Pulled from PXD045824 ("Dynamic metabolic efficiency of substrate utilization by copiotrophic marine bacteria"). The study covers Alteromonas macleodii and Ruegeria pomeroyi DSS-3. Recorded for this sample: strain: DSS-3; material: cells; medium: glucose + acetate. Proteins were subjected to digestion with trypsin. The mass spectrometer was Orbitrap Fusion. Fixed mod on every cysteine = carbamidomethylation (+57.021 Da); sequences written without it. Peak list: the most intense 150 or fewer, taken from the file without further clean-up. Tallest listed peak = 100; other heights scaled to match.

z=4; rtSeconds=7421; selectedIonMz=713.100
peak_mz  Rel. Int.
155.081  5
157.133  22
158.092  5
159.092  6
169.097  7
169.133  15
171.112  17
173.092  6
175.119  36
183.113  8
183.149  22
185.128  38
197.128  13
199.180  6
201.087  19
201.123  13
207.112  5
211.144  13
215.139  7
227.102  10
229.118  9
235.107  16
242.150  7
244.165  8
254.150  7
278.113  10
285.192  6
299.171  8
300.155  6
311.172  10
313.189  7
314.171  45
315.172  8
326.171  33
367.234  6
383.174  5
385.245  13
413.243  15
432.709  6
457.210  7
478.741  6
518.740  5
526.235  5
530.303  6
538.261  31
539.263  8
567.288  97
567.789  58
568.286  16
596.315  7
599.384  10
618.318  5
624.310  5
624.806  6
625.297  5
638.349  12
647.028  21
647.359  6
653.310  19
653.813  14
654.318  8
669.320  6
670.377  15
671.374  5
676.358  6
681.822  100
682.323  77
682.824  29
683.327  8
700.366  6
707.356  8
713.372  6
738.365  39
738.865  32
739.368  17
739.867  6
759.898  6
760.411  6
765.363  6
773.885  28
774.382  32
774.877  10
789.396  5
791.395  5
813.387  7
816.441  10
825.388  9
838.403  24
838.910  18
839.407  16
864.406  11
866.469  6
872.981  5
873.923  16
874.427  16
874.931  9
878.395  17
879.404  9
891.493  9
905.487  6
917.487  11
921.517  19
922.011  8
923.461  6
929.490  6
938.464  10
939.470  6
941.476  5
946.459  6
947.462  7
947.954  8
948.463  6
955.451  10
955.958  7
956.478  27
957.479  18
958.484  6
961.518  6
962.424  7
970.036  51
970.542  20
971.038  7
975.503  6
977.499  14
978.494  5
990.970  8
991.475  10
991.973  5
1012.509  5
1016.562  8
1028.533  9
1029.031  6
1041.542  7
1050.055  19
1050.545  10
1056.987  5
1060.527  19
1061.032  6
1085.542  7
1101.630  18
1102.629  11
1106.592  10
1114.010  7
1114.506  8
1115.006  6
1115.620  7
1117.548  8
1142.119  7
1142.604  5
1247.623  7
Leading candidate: LAEVPLDMSFAEALGGDVRPQDAYER
Estimated probability: 0.99
Formula: C124H193N33O42S
Theoretical neutral mass: 2848.3702 Da
Explained intensity: 65%
Backbone bonds with an ion: 17 of 25
Protein: Glucose-6-phosphate 1-dehydrogenase (zwf-2, Q5LP19)
Residues: 389-414
Protein's organism: Ruegeria pomeroyi
Precursor neutral mass: 2848.371 Da
Stretches of unproven order: L1-A2, P5-L6, D7-M8, V18-R19, P20-D22, A23-E25
Assigned peaks: 157.133: a2; 158.092: y1-NH3; 169.133: int. VP-CO; 171.112: int. LG; 173.092: int. AE-CO; 175.119: y1; 183.149: int. PL-CO; 185.128: b2; 197.128: int. VP; 201.087: int. AE; 201.123: int. EV-CO; 207.112: int. SF-CO; 211.144: int. PL; 229.118: int. EV; 235.107: int. SF; 242.150: int. ALG; 299.171: int. ALGG; 300.155: int. AEV; 314.171: b3; 315.172: b3 M+1; 326.171: int. EVP; 385.245: a4; 413.243: b4; 457.210: int. PLDM; 538.261: y4; 539.263: y4 M+1; 567.288: y9(2+); 567.789: y9(2+) M+1; 568.286: y9(2+) M+2; 624.806: y10(2+); 653.310: y11(2+); 653.813: y11(2+) M+1; 654.318: y11(2+) M+2; 681.822: y12(2+); 682.323: y12(2+) M+1; 682.824: y12(2+) M+2; 683.327: y12(2+) M+3; 738.365: y13(2+); 738.865: y13(2+) M+1; 739.368: y13(2+) M+2; 739.867: y13(2+) M+3; 765.363: y14-NH3(2+); 773.885: y14(2+); 774.382: y14(2+) M+1; 774.877: y14(2+) M+2; 838.403: y15(2+); 838.910: y15(2+) M+1; 839.407: y15(2+) M+2; 873.923: y16(2+); 874.427: y16(2+) M+1; 874.931: y16(2+) M+2; 878.395: y7; 879.404: y7 M+1; 938.464: b9-H2O; 939.470: b9-H2O M+1; 947.462: y17(2+); 956.478: b9; 957.479: b9 M+1; 958.484: b9 M+2; 977.499: b19-H2O(2+); 990.970: y18(2+); 991.475: y18(2+) M+1; 991.973: y18(2+) M+2; 1085.542: b10-H2O; 1114.010: y20(2+); 1114.506: y20(2+) M+1; 1115.006: y20(2+) M+2